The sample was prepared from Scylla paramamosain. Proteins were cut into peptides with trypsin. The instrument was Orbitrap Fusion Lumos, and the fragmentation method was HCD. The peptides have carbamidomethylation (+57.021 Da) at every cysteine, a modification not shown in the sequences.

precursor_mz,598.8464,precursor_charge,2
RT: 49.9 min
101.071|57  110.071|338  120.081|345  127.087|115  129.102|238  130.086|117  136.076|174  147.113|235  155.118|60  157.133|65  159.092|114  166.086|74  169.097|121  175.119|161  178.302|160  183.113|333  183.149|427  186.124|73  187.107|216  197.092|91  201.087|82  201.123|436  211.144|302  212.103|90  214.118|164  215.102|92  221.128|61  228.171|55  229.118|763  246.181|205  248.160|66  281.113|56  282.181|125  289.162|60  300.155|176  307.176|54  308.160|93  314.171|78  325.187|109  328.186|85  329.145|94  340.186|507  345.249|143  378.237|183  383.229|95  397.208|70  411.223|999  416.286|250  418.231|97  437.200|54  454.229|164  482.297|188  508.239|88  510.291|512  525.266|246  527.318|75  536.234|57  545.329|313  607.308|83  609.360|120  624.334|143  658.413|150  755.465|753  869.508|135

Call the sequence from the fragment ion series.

At charge 2+, a precursor m/z of 598.8464 gives a neutral mass of 1195.678 Da.

y series, C-terminal end first, starting from the mass of water plus a proton (19.018):
y1 147.113: +128.095 = K
y2 246.181: +99.068 = V
y3 345.249: +99.068 = V
y4 416.286: +71.037 = A
y5 545.329: +129.043 = E
y6 658.413: +113.084 = L/I
y7 755.465: +97.052 = P
y8 869.508: +114.043 = N
Subtracting the last y ion from MH+: 327.18 = residues not identified by this step

b ions read from the N-terminal end; the starting point is a proton (1.007):
b2 229.118: +228.111 = possibly D + L/I, or E + V, or M + P (order not shown)
b3 328.186: +99.068 = V

Combined: [228.111 Da]VNPLEAVVK. These steps give only the mass of each gap. L stands for leucine or isoleucine, which have the same mass.

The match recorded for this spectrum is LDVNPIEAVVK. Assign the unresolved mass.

- LD: calculated 228.111, observed 228.111
Its calculated mass is 1195.681 Da, and the precursor gives 1195.678.

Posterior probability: 0.99
Assignments:
| m/z | ion |
|---|---|
| 411.223 | int PIEA |
| 229.118 | b2 |
| 755.465 | y7 |
| 510.291 | int PIEAV |
| 340.186 | int PIE |
| 201.123 | a2 |
| 545.329 | y5 |
| 416.286 | y4 |
| 129.102 | y1-H2O |
| 147.113 | y1 |
| 246.181 | y2 |
| 378.237 | y7++ |
| 300.155 | int EAV |
| 454.229 | int NPIE |
| 658.413 | y6 |
| 345.249 | y3 |
| 869.508 | y8 |
| 609.360 | int PIEAVV |
| 130.086 | y1-NH3 |
| 325.187 | int NPI |
| 329.145 | int DVN |
| 328.186 | b3 |
| 314.171 | int IEA |
| 527.318 | y5-H2O |
| 228.171 | y2-H2O |